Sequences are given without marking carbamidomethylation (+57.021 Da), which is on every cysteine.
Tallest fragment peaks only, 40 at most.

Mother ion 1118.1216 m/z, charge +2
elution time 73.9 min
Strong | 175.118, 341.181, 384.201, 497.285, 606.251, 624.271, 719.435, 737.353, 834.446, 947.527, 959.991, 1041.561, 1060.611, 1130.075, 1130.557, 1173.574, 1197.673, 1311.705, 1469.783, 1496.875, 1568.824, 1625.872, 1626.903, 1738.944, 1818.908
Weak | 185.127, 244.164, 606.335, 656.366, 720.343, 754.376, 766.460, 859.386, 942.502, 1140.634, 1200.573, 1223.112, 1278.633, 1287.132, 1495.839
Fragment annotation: 244.164 is y2 | 656.366 is y7 | 942.502 is y10 | 1041.561 is y11 | 1140.634 is y12 | 1469.783 is y15 | 1625.872 is y17 | 1738.944 is y18 | 384.201 is b3 | 497.285 is b4 | 766.460 is b7 | 341.181 is y3-NH3
Possible sequences:
* VFHLLGVDTLVVTNAAGGLNPK, 0.90
Molecular formula: C102H167N27O29 | Monoisotopic mass: 2234.2423 Da | Error: -6.1 ppm | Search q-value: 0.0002 | Protein: Purine nucleoside phosphorylase (PNP, P00491) | Organism: Homo sapiens | Observed mass: 2234.229 Da

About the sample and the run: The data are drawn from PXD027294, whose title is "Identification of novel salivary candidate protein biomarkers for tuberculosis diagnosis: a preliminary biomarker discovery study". The sample comes from Homo sapiens. Salivary proteins methanol/chloroform precipitated, FASP trypsin digestion, C18 desalting; nanoLC C18 (60 min 6-40% acetonitrile gradient) on Q Exactive Orbitrap, top-10 data-dependent acquisition, positive mode. Sample details: material: saliva. enzyme=trypsin. Mass spectrometer Q Exactive, fragmentation HCD.